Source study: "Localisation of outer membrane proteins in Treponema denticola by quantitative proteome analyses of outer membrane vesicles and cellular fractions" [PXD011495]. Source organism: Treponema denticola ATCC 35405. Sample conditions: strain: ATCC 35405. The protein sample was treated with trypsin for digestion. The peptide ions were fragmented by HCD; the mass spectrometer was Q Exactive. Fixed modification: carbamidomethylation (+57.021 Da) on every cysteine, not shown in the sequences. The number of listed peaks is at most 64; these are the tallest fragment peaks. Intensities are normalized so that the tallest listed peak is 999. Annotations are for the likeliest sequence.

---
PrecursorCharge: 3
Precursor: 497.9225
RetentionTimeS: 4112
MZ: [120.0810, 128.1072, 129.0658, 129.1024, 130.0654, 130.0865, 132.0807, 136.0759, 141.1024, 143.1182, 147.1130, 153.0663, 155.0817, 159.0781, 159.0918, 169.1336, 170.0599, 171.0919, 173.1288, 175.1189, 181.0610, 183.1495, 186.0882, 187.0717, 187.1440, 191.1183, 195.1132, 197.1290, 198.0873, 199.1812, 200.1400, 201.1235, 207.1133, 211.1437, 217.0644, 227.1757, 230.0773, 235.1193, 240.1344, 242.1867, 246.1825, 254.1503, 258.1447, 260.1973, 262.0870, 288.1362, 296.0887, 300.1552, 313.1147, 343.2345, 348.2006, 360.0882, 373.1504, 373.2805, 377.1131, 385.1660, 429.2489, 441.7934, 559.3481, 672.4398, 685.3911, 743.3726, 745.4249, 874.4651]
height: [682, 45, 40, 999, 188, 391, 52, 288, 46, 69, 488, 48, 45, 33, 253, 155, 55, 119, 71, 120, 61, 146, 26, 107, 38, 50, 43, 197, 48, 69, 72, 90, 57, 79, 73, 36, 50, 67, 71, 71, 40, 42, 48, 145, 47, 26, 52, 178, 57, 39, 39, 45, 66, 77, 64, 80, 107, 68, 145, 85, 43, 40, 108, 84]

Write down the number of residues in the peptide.
Peptide length = 12 residues.

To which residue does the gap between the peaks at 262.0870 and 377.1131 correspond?
The distance between the peaks is 115.0261, which fits the residue mass of aspartate (D), 115.0269.

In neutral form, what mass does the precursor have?
With 1.00728 as the proton mass, (m/z − 1.00728) × 3 = 1490.746 Da.

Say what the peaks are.
  147.1130 y(1)
  260.1973 y(2)
  373.2805 y(3)
  187.1440 y(3) 2+
  559.3481 y(5)
  745.4249 y(6)
  874.4651 y(7)
  262.0870 b(2)
  377.1131 b(3)
  129.1024 y(1)-H2O
  130.0865 y(1)-NH3
  242.1867 y(2)-H2O
  198.0873 b(2)-CH4SO
  313.1147 b(3)-CH4SO
  360.0882 b(3)-NH3
  300.1552 int. GEL
  373.1504 int. EWG
  159.0918 Imm-W

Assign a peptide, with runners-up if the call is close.
M(+15.99)NDLKEWGELLK
Estimated probability: 99%